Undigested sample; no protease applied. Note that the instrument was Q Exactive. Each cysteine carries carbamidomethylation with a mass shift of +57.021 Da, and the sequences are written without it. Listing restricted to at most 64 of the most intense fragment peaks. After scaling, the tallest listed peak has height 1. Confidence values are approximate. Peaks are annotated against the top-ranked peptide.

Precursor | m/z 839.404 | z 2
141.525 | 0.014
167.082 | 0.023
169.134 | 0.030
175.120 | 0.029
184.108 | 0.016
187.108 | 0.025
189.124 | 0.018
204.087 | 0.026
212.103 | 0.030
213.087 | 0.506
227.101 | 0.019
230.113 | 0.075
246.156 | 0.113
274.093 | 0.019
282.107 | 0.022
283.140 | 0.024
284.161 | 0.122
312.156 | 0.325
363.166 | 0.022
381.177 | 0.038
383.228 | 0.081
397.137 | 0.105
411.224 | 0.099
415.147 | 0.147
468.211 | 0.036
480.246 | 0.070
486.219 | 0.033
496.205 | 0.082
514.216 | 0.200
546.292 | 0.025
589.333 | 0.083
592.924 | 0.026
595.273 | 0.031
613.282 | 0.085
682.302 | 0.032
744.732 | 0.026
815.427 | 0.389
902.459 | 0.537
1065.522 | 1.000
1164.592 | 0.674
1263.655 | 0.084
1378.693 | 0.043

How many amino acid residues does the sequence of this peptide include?
Residues: 15.

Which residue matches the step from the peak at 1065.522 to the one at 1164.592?
The observed gap, 99.070, agrees with the residue mass of valine (V), 99.068.

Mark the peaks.
y1 = 175.120; y2 = 246.156; y5 = 589.333; y7 = 815.427; y8 = 902.459; y9 = 1065.522; y10 = 1164.592; y11 = 1263.655; y12 = 1378.693; b4 = 415.147; b5 = 514.216; b6 = 613.282; b3-H2O = 282.107; b4-H2O = 397.137; b5-H2O = 496.205; b6-H2O = 595.273; a5 = 486.219; int(PD) = 213.087; int(PE) = 227.101; int(PDV) = 312.156; int(PDVV) = 411.224

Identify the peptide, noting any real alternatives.
1) DSPDVVYSPETIEAR (98%)